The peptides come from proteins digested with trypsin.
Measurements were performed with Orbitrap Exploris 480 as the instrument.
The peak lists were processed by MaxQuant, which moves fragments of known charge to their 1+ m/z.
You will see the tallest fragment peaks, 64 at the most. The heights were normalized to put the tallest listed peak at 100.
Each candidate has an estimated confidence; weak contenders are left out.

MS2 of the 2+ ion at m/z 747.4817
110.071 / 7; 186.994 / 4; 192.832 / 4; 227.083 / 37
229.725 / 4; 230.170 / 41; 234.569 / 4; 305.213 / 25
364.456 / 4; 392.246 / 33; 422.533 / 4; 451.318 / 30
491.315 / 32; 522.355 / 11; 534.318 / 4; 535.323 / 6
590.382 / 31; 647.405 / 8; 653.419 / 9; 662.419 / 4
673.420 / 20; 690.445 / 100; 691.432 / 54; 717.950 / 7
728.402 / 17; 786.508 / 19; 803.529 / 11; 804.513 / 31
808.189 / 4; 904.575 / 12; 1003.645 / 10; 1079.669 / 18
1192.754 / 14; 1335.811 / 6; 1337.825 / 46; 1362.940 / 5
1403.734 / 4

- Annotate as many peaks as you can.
  451.318 → y1 +K[TMTpro]
522.355 → y2 +A
690.445 → y4 +PA
803.529 → y5 +L
904.575 → y6 +T
1003.645 → y7 +V
392.246 → b1 +[TMTpro]-S
491.315 → b2 +V
590.382 → b3 +V
691.432 → b4 +T
804.513 → b5 +L
673.420 → b4-H2O
786.508 → b5-H2O
305.213 → cleaved tag

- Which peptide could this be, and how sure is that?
  [TMTpro]-SVVTLPAAK[TMTpro] (high, 99%)